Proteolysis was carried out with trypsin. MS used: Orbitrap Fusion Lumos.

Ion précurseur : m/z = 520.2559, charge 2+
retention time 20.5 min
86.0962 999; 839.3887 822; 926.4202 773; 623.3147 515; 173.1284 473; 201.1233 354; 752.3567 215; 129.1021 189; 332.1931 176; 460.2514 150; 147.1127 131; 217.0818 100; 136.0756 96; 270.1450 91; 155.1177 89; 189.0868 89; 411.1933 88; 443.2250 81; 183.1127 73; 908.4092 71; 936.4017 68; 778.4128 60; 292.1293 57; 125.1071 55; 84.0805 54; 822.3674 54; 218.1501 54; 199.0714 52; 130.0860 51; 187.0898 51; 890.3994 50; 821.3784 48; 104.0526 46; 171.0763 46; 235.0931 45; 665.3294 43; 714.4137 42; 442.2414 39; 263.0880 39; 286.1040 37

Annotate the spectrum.
147.1127 is y1 +K, 218.1501 is y2 +A, 332.1931 is y3 +N, 460.2514 is y4 +Q, 623.3147 is y5 +Y, 752.3567 is y6 +E, 839.3887 is y7 +S, 926.4202 is y8 +S, 201.1233 is b2 +LS, 822.3674 is b7, 129.1021 is y1-H2O, 130.0860 is y1-NH3, 442.2414 is y4-H2O, 443.2250 is y4-NH3, 821.3784 is y7-H2O, 411.1933 is y7-H2O++, 908.4092 is y8-H2O, 183.1127 is b2-H2O, 270.1450 is b3-H2O, 173.1284 is a2, 189.0868 is int SE-CO, 199.0714 is int SE-H2O, 217.0818 is int SE, 292.1293 is int YQ, 84.0805 is imm. K-NH3, 86.0962 is imm. L/I, 136.0756 is imm. Y

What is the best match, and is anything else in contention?
LSSEYQNAK (confident)

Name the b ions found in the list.
b2 and b7.

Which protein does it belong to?
Uncharacterized protein (CTM46_03220, A0A2D3LJ10), residues 36 to 44; number of other genes with the same peptide: 9.

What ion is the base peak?
m/z 86.0962 represents imm. L/I, namely the immonium ion of leucine or isoleucine.

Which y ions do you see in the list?
y1, y2, y3, y4, y5, y6, y7 and y8.